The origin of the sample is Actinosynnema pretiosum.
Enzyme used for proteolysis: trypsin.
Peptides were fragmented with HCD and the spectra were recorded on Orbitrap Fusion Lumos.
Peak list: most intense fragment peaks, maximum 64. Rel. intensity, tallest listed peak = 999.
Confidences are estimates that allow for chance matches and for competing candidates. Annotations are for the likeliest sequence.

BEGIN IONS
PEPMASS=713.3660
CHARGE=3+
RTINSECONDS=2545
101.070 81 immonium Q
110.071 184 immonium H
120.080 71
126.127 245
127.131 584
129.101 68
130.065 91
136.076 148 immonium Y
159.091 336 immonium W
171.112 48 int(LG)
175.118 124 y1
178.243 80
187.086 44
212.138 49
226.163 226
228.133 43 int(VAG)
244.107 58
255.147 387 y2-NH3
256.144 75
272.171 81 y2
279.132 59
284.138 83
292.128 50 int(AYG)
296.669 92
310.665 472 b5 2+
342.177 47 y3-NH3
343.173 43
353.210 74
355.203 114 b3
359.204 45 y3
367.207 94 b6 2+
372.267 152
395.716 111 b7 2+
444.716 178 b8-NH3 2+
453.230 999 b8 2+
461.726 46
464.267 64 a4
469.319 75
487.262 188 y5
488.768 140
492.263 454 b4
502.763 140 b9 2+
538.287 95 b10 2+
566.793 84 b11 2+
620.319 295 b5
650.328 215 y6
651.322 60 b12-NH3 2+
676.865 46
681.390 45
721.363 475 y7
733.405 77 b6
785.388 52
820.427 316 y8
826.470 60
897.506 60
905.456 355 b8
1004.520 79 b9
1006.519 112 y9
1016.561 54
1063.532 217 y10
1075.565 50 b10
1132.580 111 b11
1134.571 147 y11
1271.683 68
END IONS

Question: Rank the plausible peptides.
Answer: PKEHQLGDVAGWVAYGASPR
How sure: very strong

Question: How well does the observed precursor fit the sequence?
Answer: Calculation gives m/z 713.3641, hence an error of +2.7 ppm.

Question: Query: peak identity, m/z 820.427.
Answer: m/z 820.427: y8, the last 8 residues (VAYGASPR), charge 1+.